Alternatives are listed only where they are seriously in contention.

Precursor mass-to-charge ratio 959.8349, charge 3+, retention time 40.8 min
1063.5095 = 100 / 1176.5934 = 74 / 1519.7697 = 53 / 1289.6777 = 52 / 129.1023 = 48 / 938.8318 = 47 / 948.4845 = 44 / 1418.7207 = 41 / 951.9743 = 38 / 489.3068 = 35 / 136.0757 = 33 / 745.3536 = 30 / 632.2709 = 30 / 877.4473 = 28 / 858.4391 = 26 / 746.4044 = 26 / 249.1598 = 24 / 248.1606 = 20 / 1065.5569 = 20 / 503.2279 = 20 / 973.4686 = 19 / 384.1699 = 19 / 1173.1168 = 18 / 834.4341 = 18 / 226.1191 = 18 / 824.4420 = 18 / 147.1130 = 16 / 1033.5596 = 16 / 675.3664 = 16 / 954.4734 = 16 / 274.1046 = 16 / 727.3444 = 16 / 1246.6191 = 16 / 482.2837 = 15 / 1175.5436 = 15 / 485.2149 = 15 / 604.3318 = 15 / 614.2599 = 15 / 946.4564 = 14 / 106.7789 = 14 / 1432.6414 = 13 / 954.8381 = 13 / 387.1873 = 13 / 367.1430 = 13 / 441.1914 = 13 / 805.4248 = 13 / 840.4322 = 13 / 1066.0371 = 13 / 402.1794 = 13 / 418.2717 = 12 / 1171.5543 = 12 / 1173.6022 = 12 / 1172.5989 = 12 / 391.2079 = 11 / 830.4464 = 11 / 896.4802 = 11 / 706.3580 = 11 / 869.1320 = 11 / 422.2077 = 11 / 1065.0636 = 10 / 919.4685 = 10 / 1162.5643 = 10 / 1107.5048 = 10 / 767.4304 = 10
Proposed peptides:
#1 ASDLFSKGDVQLNVLQEHFLTIGM[Oxidation]AK [90%]
Mods: oxidation on M24 | Chemical formula: C128H205N33O40S | Calculated monoisotopic mass: 2876.4742 Da | Precursor mass error: +3.0 ppm | Share of listed intensity explained: 14% | Backbone bonds with an ion: 9 of 25 | Taxon: Cellulophaga lytica | Precursor neutral mass: 2876.483 Da
Peak labels:
m/z 147.1130: y1
m/z 422.2077: y4
m/z 896.4802: y8
m/z 1033.5596: y9
m/z 1065.0636: y19++
m/z 1172.5989: y21++
m/z 274.1046: b3
m/z 387.1873: b4
m/z 858.4391: b16++
m/z 129.1023: y1-H2O
m/z 1065.5569: y19++ M+1

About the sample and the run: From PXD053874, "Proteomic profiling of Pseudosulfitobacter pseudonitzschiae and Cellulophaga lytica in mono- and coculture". Species in the dataset: Cellulophaga lytica and Pseudosulfitobacter pseudonitzschiae. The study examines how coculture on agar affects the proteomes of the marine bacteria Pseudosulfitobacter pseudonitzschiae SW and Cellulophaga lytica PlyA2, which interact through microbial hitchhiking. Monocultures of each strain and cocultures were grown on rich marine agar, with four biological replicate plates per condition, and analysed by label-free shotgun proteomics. enzyme=trypsin. MS2 spectra: HCD, acquired on Orbitrap Exploris 480.